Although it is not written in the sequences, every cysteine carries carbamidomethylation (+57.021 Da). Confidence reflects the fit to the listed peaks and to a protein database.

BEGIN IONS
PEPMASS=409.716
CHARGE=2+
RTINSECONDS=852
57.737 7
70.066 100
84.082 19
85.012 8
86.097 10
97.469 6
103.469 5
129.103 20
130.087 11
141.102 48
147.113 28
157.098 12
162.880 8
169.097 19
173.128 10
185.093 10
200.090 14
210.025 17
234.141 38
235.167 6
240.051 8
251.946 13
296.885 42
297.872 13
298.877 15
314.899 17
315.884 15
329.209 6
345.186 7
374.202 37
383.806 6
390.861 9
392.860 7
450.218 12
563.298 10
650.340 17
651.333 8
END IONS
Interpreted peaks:
- 147.113: y(1)
- 234.141: y(2)
- 450.218: y(4)
- 563.298: y(5)
- 650.340: y(6)
- 374.202: y(7)(2+)
- 169.097: b(2)
- 129.103: y(1)-H2O
- 130.087: y(1)-NH3
- 141.102: a(2)
- 157.098: int PS-CO
- 185.093: int PS
- 70.066: imm(P)
- 84.082: imm(K-NH3)
- 86.097: imm(L/I)
First choice: APSLSESK
Probability correct: 0.99
Mods: none | Matched intensity: 61% | Protein: Penicillin-binding protein 1A (ponA, Q04707) | Residues: 39-46 | Species: Streptococcus pneumoniae | Observed mass: 817.417 Da

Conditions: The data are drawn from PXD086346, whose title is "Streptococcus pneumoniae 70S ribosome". The biological source of the sample is Streptococcus pneumoniae TIGR4. The sample: strain: TIGR4; material: purified 70S ribosome; genotype: wild type; extract: in-gel trypsin digest, three gel slices. The protease here was trypsin. Instrument: Q Exactive HF.